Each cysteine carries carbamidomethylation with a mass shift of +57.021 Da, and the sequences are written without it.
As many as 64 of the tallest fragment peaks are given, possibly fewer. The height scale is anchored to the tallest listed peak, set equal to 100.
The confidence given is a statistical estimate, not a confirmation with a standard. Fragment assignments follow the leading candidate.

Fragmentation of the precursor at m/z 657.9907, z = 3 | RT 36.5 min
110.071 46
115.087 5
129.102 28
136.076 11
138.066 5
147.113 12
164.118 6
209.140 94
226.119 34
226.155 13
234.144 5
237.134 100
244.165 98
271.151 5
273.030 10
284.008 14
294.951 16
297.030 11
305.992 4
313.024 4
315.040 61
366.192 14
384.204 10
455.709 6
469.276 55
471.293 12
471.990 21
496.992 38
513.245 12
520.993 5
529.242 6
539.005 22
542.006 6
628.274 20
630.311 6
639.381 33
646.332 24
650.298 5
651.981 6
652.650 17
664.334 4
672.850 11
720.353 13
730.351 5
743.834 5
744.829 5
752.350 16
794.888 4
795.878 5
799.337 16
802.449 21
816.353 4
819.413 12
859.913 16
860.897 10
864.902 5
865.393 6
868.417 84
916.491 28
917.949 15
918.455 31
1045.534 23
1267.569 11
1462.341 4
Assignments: y1 +K (147.113), y2 +P (244.165), y4 +PQ (469.276), y6 +GL (639.381), y7 +Y (802.449), y8 +N (916.491), y9 +E (1045.534), y12^2 +GNK (672.850), y13^2 +D (730.351), y14^2 +E (794.888), y15^2 +F (868.417), y16^2 +V (917.949), b2 +HV (237.134), b3 +F (384.204), b4 +E (513.245), b5 +D (628.274), b7 +GN (799.337), b13^2 (752.350), b15^2 +PQ (864.902), y1-H2O (129.102), y2-H2O (226.155), y12-NH3^2 (664.334), y15-NH3^2 (859.913), b3-H2O (366.192), b8-NH3^2 (455.709), b13-NH3^2 (743.834), a2 (209.140), parent-H2O^3 (651.981), internal PQ (226.119), H immonium (110.071), Y immonium (136.076), y16^2+i (918.455)
Potential peptides:
* HVFEDGNKENYGLPQPK, almost certain
PTMs: none
Formula: C88H130N24O28
Calculated mass: 1970.9486 Da
Mass error: +0.8 ppm
Explained intensity: 70%
Source protein: Mitotic checkpoint serine/threonine-protein kinase BUB1 (BUB1, O43683)
Location: 528-544
Stretches of unproven order: G6-N7, G12-L13, P14-Q15

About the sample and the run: Species: Homo sapiens. Fragmentation: HCD.